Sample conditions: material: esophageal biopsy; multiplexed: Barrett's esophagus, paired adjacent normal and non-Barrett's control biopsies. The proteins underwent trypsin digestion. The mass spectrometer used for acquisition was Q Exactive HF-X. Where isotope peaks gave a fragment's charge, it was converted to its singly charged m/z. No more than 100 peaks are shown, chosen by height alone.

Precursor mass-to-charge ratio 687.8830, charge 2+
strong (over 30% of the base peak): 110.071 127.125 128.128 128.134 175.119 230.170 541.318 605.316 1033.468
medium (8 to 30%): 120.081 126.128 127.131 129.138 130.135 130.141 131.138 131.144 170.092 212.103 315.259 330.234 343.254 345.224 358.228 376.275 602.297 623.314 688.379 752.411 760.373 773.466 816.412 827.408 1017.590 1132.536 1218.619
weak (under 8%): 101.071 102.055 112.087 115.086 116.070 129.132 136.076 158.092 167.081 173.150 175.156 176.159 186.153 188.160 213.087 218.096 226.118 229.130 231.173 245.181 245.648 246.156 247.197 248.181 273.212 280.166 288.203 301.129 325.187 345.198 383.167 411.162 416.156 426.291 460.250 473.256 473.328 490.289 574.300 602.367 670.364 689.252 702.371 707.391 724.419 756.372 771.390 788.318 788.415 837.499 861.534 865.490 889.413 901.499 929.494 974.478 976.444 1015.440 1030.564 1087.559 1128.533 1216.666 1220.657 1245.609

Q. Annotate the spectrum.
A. 175.119 = y1 +R, 288.203 = y2 +I, 773.466 = y7, 1030.564 = y9 +QE, 345.198 = b1 +[TMT6plex]-D, 473.256 = b2 +Q, 602.297 = b3 +E, 756.372 = b5 +PG, 827.408 = b6 +A, 974.478 = b7 +F, 1087.559 = b8 +I, 158.092 = y1-NH3, 602.367 = y5-NH3, 574.300 = a3, 101.071 = imm(Q), 102.055 = imm(E), 112.087 = imm(R-NH3), 120.081 = imm(F), 230.170 = cleaved tag, 126.128 = reporter ion, 127.125 = reporter ion, 127.131 = reporter ion, 128.128 = reporter ion, 128.134 = reporter ion, 129.132 = reporter ion, 129.138 = reporter ion, 130.135 = reporter ion, 130.141 = reporter ion, 131.138 = reporter ion, 131.144 = reporter ion, 231.173 = cleaved tag isotope

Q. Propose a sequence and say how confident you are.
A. [TMT6plex]-DQEPGAFIIR
Probability correct: 0.99

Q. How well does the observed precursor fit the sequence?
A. The computed m/z is 687.8826; the error is therefore +0.6 ppm.

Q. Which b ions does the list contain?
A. b1, b2, b3, b5, b6, b7 and b8.